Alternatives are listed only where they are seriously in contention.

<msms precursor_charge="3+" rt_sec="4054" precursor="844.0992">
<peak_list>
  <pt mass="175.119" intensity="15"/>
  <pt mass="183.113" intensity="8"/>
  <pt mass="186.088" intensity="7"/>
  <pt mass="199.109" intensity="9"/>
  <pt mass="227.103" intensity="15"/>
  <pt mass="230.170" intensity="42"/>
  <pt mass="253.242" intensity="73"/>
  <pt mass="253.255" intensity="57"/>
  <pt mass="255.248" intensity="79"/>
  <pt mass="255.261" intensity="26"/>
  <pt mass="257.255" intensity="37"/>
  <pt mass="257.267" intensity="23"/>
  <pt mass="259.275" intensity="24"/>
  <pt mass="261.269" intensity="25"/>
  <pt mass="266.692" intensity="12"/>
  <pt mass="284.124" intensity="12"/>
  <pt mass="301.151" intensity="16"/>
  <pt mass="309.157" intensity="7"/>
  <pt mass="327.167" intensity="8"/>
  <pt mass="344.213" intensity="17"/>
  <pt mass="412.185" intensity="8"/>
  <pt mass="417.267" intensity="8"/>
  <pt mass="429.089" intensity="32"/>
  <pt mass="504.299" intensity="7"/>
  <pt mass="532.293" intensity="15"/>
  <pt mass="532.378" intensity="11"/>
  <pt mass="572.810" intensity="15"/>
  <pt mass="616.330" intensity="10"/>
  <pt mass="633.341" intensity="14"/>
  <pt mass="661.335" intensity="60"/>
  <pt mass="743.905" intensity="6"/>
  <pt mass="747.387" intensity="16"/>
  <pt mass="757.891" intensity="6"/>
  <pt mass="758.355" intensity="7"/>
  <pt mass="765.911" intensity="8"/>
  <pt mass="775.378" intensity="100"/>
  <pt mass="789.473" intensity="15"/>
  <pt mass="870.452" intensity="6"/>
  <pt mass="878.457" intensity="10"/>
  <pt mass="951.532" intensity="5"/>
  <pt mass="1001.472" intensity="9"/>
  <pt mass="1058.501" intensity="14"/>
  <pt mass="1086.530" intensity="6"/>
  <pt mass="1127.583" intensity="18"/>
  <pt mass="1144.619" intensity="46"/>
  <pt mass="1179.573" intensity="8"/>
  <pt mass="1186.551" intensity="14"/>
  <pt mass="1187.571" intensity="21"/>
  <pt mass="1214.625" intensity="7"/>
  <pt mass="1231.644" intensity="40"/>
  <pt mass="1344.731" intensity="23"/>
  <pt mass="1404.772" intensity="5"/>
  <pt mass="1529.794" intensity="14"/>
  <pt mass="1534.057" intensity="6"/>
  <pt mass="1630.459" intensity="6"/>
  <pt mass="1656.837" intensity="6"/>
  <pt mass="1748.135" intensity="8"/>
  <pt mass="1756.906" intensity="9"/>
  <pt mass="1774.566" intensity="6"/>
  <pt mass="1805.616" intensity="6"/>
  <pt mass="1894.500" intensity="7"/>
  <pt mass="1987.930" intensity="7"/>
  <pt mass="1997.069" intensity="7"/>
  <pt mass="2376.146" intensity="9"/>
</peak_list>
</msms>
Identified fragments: 175.119 = y1, 532.378 = y2, 266.692 = y2++, 789.473 = y4, 1144.619 = y7, 572.810 = y7++, 1231.644 = y8, 616.330 = y8++, 1344.731 = y9, 878.457 = y13++, 344.213 = b1, 532.293 = b3, 661.335 = b4, 775.378 = b5, 1001.472 = b7, 1058.501 = b8, 1186.551 = b9, 1127.583 = y7-NH3, 1214.625 = y8-NH3, 758.355 = b5-NH3, 417.267 = a2, 504.299 = a3, 633.341 = a4, 747.387 = a5, 186.088 = internal GQ, 199.109 = internal PE-CO, 227.103 = internal PE, 284.124 = internal PEG, 412.185 = internal PEGQ, 230.170 = tag ion
Best match: [TMT6plex]-NTSENPEGQLSPEEQEK[TMT6plex]R (99%)
Modifications: a TMT 6/10/11-plex tag on the N-terminus and a TMT 6/10/11-plex tag on K17 | Molecular formula: C99[13C]8H174N28[15N]2O40 | Calculated monoisotopic mass: 2529.2713 Da | Mass error: +1.8 ppm | Matched intensity: 51% | Bond coverage: 12 of 17 | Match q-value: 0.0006 | Order not fixed by the main ion series: T2-S3, P6-E7, P12-E14, Q15-E16

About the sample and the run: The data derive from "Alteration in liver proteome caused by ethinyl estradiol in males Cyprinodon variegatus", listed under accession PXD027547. In terms of species, the sample is from Cyprinodon variegatus. Recorded for this sample: run type: fraction series; material: liver; sex: male; TMT mix: 5 ethinyl estradiol 100 ng/L pools and 5 solvent control (DMSO) pools; time: 7 days exposure. Peptides were produced with trypsin as the protease. The mass spectrometer used for acquisition was LTQ Orbitrap Elite.